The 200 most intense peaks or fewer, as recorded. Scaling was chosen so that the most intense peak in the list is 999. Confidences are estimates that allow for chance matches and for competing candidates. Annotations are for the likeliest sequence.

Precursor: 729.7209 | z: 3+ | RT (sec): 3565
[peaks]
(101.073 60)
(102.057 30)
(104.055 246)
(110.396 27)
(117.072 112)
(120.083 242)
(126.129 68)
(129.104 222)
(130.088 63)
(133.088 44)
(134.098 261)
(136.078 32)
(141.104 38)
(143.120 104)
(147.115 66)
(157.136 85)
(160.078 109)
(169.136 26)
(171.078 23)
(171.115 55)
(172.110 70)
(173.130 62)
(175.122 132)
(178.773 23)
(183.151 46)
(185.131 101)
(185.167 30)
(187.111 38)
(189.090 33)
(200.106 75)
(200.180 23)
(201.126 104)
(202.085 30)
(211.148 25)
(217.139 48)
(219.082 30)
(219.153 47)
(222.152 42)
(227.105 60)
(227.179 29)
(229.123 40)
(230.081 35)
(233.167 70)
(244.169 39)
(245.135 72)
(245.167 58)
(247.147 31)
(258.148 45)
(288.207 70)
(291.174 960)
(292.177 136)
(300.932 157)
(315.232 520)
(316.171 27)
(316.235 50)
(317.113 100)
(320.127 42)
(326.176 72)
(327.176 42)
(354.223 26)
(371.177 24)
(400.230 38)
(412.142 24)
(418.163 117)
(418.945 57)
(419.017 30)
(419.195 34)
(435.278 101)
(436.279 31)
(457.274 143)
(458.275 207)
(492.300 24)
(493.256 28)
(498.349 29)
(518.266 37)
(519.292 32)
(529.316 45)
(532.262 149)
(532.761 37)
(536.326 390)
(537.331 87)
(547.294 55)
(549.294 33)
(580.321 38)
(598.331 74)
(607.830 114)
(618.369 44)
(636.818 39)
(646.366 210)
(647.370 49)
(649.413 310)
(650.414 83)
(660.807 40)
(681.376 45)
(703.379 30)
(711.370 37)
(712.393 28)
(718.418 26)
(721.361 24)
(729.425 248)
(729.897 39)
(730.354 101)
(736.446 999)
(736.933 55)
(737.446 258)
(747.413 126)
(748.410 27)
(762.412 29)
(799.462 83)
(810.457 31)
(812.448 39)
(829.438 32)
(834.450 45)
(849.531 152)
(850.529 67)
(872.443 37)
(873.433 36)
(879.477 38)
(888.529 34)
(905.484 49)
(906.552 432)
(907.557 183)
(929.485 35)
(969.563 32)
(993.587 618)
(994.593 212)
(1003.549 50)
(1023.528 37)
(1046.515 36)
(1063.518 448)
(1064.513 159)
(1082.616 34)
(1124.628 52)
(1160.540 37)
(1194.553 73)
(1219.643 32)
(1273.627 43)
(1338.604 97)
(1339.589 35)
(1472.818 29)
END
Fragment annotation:
104.06 immonium M
120.08 immonium F
134.10 b3-H2O++
143.12 int(GL-CO)
171.08 int(TS-H2O)
171.12 int(GL)
173.13 int(VT-CO)
175.12 y1
189.09 int(TS)
200.18 a2
201.13 int(VT)
202.09 int(SN)
211.15 b2-NH3
219.08 int(MS)
219.15 int(FV-CO)
230.08 int(ND)
247.15 int(FV)
258.15 int(SGL)
288.21 y2
317.11 int(SND)
320.13 int(GDF)
418.16 int(TSND)
419.20 int(VGDF)
435.28 y3
436.28 y3 isotope
532.26 b10++
532.76 b10++ isotope
536.33 y4
537.33 y4 isotope
547.29 b5
618.37 a6
646.37 b6
647.37 b6 isotope
649.41 y5
650.41 y5 isotope
660.81 b13-H2O++
736.45 y6
737.45 y6 isotope
747.41 b7
748.41 b7 isotope
834.45 b8
849.53 y7
850.53 y7 isotope
906.55 y8
907.56 y8 isotope
993.59 y9
994.59 y9 isotope
1063.52 b10
1064.51 b10 isotope
1124.63 y10
1194.55 b11
Possible identities:
1) KVGDFVTSNDMSGLSLTFLR (prob. 99%)
Modified residues: none | Elemental formula: C96H155N25O31S | Theoretical neutral mass: 2186.1042 Da | Precursor error: +16.8 ppm | Intensity explained: 53% | Source protein: DhaKLM operon coactivator DhaQ (dhaQ, A0AAW9JVS7) | Location: 291-310 | Taxon: Carnobacterium maltaromaticum | Observed mass: 2186.141 Da | Residues whose order the peaks leave open: K1-F5, N9-D10

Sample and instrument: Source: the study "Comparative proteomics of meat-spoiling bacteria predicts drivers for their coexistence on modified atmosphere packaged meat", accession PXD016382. Sample conditions: material: bacterial cells; medium: meat simulation medium; time: exponential growth phase. Peptides were generated by digestion with trypsin. Precursors were fragmented using HCD; instrument: Q Exactive HF-X.